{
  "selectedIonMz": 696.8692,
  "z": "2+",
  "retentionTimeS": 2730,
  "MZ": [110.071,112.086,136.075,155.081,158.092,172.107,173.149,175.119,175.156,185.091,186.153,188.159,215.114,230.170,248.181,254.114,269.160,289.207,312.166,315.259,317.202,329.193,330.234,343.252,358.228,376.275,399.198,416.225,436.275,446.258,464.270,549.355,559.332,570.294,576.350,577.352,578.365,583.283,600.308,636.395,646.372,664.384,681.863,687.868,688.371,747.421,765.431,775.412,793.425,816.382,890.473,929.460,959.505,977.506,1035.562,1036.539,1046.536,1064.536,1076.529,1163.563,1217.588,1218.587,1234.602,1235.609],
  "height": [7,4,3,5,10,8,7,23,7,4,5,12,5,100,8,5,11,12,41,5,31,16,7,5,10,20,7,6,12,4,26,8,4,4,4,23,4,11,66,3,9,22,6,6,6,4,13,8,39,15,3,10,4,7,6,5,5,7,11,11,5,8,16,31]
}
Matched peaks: 175.119 (y1) | 329.193 (y3) | 416.225 (y4) | 600.308 (y6) | 816.382 (y8) | 929.460 (y9) | 1076.529 (y10) | 317.202 (b1) | 464.270 (b2) | 577.352 (b3) | 664.384 (b4) | 793.425 (b5) | 890.473 (b6) | 977.506 (b7) | 1064.536 (b8) | 158.092 (y1-NH3) | 215.114 (y2-NH3) | 312.166 (y3-NH3) | 399.198 (y4-NH3) | 583.283 (y6-NH3) | 446.258 (b2-H2O) | 646.372 (b4-H2O) | 775.412 (b5-H2O) | 959.505 (b7-H2O) | 1046.536 (b8-H2O) | 289.207 (a1) | 436.275 (a2) | 549.355 (a3) | 765.431 (a5) | 687.868 (parent-H2O 2+) | 155.081 (internal-PG) | 185.091 (internal-PS) | 112.086 (imm R-NH3) | 230.170 (whole tag) | 688.371 (parent-H2O 2+ isotope)
Possible peptides: {"(+229.16)-SFLSEPSSPGR": "99%"}
Mass error: -0.7 ppm; Share of listed intensity explained: 72%; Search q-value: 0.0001

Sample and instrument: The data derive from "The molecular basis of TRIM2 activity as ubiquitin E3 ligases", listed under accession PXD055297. Organisms in this study: Homo sapiens and Mus musculus. Recorded for this sample: method: TMT isobaric labelling, high pH reversed-phase fractionation, nanoLC-MS/MS DDA; fraction: fraction 11. Enzyme: trypsin. Fragmentation by HCD.